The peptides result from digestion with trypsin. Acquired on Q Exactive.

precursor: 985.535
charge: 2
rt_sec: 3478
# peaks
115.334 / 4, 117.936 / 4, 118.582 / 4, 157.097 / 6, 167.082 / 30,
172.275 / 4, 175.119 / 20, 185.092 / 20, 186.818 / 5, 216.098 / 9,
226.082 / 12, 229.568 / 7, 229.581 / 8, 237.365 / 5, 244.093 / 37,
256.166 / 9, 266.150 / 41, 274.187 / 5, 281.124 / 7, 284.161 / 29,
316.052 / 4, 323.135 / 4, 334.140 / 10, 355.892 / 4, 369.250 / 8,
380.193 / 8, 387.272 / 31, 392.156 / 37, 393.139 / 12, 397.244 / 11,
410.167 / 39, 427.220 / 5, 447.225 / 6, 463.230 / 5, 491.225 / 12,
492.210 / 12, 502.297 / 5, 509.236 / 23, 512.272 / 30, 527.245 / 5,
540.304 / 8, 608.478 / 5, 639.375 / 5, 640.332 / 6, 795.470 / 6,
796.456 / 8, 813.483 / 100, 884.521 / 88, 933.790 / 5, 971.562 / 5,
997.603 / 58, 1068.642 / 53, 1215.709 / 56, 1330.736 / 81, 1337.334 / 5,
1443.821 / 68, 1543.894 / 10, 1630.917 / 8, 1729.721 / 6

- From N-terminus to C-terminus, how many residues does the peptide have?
  The peptide has 18 residues.

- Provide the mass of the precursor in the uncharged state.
  It comes to 1969.055 Da, via (m/z − 1.00728) × 2.

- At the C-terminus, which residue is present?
  R, arginine.

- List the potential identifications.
  - ENPSVIDFALAPITDLVR | firm, 99%

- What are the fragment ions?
  internal PS-CO	157.10
internal PS-H2O	167.08
y1	175.12
internal PS	185.09
a2	216.10
b2-H2O	226.08
b2	244.09
internal ALA	256.17
internal PSV-H2O	266.15
y2	274.19
internal PSV	284.16
b3-H2O	323.14
internal DFA	334.14
y3	387.27
internal PSVI	397.24
b4-H2O	410.17
internal PITD	427.22
internal IDFA	447.23
y4	502.30
b5-H2O	509.24
internal PSVID	512.27
b5	527.25
internal PITDL	540.30
internal PITDLV	639.38
b6	640.33
y7-H2O	795.47
y7-NH3	796.46
y7	813.48
y8	884.52
y9	997.60
y10	1068.64
y11	1215.71
y12	1330.74
y13	1443.82

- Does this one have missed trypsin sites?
  No missed cleavages.

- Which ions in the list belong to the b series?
  b2, b5 and b6.